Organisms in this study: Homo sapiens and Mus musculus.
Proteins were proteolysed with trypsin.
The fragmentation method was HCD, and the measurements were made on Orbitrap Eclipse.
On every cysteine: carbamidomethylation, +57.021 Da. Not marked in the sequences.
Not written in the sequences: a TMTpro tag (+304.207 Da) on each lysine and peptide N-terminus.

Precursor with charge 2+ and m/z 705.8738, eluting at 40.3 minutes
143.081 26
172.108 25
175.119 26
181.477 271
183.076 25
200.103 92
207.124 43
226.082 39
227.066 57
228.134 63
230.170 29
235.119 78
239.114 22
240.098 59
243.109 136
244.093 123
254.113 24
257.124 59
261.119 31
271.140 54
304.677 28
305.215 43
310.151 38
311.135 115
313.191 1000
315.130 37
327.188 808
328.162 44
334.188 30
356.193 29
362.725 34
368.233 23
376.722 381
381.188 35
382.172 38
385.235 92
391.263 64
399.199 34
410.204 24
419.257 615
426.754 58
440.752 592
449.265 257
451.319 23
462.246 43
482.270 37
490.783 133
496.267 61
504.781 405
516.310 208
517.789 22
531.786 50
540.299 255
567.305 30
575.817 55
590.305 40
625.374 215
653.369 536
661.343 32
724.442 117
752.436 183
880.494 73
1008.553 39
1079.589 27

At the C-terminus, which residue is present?
N, that is, asparagine.

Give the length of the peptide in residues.
Peptide length = 10 residues.

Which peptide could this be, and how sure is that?
NPHVQQAAQN (0.99)

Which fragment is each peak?
419.257 b_1
440.752 b_5++
653.369 b_3
504.781 b_6++
540.299 b_7++
625.374 a_3
516.310 b_2
752.436 b_4
243.109 y_2-H2O
244.093 y_2-NH3
724.442 a_4
200.103 int(QA)
235.119 int(PH)
880.494 b_5
391.263 a_1
228.134 int(VQ)
496.267 b_6-NH3++
257.124 int(QQ)
575.817 b_8++
271.140 int(QAA)
531.786 b_7-NH3++
328.162 int(QQA)
207.124 int(PH-CO)
305.215 intact tag
462.246 int(PHVQ)
590.305 int(PHVQQ)
1008.553 b_6
315.130 y_3-NH3
399.199 int(QQAA)
661.343 int(PHVQQA)
261.119 y_2
567.305 b_8-NH3++
334.188 int(PHV)
356.193 int(VQQ)
1079.589 b_7
143.081 int(AA)
172.108 int(QA-CO)

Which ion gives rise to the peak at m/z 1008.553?
The peak at m/z 1008.553 comes from b_6, that is, the first 6 residues (NPHVQQ), charge 1+.

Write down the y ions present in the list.
y2.

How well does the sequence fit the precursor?
The error is -0.4 ppm, given a calculated m/z of 705.8741.

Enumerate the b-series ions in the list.
b1, b2, b3, b4, b5, b6, b7 and b8.